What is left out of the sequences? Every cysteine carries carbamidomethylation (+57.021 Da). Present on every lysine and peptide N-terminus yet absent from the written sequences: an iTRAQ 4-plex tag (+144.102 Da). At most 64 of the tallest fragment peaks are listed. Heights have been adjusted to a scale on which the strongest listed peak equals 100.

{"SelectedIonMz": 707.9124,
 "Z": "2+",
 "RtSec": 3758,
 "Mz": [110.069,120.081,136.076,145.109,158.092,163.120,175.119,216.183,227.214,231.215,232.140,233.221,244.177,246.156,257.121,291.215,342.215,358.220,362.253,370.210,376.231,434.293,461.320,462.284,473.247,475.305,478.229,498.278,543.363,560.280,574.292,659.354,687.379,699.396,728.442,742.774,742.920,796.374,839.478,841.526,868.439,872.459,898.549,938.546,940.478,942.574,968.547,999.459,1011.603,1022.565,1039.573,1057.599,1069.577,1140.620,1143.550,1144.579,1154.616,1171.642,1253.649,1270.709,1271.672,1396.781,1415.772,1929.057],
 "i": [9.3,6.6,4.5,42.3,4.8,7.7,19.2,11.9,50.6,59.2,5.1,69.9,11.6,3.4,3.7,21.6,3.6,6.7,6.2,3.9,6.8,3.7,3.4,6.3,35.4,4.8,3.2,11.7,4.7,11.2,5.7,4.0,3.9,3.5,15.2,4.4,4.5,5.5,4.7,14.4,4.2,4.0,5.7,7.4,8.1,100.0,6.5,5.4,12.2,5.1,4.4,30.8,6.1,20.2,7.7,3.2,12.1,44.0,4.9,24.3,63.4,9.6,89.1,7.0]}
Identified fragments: 145.11 -> tag ion, 158.09 -> y1-NH3+, 175.12 -> y1+, 216.18 -> a1+, 244.18 -> b1+, 246.16 -> y2+, 342.22 -> y3-NH3+, 358.22 -> b2+, 370.21 -> internal IGQA, 473.25 -> b3+, 543.36 -> y5+, 574.29 -> b4+, 687.38 -> b5+, 699.40 -> precursor-NH3++, 728.44 -> y7+, 841.53 -> y8+, 872.46 -> b7+, 942.57 -> y9+, 1057.60 -> y10+, 1154.62 -> y11-NH3+, 1171.64 -> y11+
Rank 1: VNN[Deamidated]TIGQALLAR
Certainty: 0.99
Mods: deamidation on N3
Molecular formula: C58[13C]3H107N18[15N]O19
Mass error: +2.9 ppm
Share of listed intensity explained: 38%
Bond coverage: 8 of 11
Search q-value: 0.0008
Residues the ladder does not order: G6-Q7, A8-L10

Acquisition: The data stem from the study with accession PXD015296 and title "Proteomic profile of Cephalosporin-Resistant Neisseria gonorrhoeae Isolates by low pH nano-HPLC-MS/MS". Organism: Neisseria gonorrhoeae. Recorded for this sample: material: cells; medium: GC agar; time: 20 h growth; extract: whole-cell lysate, tryptic peptides; itraq channels: reference strain ATCC 49226 (114) and three cephalosporin-resistant clinical isolates (115, 116, 117). Enzyme: trypsin. The instrument used was Q Exactive.